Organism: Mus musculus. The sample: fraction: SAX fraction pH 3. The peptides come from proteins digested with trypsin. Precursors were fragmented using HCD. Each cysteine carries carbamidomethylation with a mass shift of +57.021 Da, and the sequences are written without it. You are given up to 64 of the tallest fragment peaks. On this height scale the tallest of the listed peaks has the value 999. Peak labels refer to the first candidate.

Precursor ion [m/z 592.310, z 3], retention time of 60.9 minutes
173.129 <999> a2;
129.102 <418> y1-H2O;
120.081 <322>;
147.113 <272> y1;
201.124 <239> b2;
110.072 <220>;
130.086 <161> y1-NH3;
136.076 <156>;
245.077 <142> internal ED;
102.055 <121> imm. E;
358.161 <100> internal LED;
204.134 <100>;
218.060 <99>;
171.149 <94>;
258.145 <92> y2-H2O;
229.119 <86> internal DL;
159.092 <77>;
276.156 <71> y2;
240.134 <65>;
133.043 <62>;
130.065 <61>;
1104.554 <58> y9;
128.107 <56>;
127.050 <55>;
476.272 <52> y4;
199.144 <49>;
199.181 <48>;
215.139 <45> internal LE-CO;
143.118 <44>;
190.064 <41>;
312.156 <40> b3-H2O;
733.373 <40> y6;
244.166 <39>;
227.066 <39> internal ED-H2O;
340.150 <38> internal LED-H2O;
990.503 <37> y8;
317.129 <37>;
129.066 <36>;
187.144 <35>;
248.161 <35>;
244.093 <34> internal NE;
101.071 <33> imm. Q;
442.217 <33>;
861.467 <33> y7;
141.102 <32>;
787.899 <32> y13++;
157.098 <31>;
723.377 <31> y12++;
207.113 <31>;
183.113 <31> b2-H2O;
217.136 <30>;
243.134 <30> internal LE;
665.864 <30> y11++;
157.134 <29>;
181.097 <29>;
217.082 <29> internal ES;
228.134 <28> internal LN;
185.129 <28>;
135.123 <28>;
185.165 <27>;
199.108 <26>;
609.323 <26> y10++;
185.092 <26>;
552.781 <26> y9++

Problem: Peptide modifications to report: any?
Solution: No.

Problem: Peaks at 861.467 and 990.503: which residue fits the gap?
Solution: The residue matching the gap of 129.036 is glutamate (E), residue mass 129.043.

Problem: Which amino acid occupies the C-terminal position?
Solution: K = lysine.

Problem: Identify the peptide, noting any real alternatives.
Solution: SLEDLLNEKQESLEK 99%

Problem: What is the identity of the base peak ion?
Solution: The signal at m/z 173.129 corresponds to a2, namely the first 2 residues (SL), charge 1+, minus CO.

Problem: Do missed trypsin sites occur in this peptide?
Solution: 1, C-terminal to K9.

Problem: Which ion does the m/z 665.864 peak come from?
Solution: The m/z 665.864 peak is y11++, meaning the last 11 residues (LLNEKQESLEK), charge 2+.